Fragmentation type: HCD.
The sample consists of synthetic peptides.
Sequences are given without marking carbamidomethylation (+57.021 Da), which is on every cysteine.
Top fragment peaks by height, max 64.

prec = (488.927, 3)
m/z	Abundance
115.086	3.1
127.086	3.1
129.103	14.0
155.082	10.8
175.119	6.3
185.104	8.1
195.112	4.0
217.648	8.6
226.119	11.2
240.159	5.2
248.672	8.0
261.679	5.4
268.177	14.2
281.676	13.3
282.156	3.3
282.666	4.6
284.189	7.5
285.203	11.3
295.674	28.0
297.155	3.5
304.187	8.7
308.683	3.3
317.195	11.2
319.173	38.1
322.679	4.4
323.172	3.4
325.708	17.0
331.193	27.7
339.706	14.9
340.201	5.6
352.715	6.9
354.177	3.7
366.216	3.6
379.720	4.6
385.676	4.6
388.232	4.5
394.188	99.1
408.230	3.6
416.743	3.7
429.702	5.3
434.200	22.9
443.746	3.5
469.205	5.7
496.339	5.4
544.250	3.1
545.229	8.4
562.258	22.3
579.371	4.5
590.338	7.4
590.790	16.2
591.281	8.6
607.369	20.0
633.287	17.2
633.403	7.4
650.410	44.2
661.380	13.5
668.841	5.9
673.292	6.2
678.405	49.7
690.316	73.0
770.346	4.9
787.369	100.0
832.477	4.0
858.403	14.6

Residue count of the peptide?
It contains 14 residues.

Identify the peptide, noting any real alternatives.
KRPPQAPGAQDSGR
Confidence: 0.99

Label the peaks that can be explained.
* 127.086 = internal PG-CO
* 155.082 = internal PG
* 175.119 = y1
* 195.112 = internal PP
* 226.119 = internal PQ
* 240.159 = b4 2+
* 268.177 = b2-NH3
* 285.203 = b2
* 295.674 = b5-NH3 2+
* 297.155 = internal PQA
* 304.187 = b5 2+
* 319.173 = y3
* 323.172 = internal PPQ
* 331.193 = b6-NH3 2+
* 339.706 = b6 2+
* 354.177 = internal QAPG
* 379.720 = b7-NH3 2+
* 385.676 = y8-NH3 2+
* 388.232 = b7 2+
* 394.188 = y8 2+
* 408.230 = b8-NH3 2+
* 416.743 = b8 2+
* 434.200 = y4
* 443.746 = b9-NH3 2+
* 469.205 = internal PGAQD
* 544.250 = y5-H2O
* 545.229 = y5-NH3
* 562.258 = y5
* 579.371 = a5
* 590.338 = b5-NH3
* 590.790 = y12 2+
* 607.369 = b5
* 650.410 = a6
* 661.380 = b6-NH3
* 668.841 = y13 2+
* 673.292 = y7-NH3
* 678.405 = b6
* 690.316 = y7
* 770.346 = y8-NH3
* 787.369 = y8
* 832.477 = b8
* 858.403 = y9

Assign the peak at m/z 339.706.
Assignment for m/z 339.706: b6 2+, i.e. the first 6 residues (KRPPQA), charge 2+.

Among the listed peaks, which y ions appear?
y1, y3, y4, y5, y7, y8, y9, y12 and y13.

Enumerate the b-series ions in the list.
b2, b4, b5, b6, b7 and b8.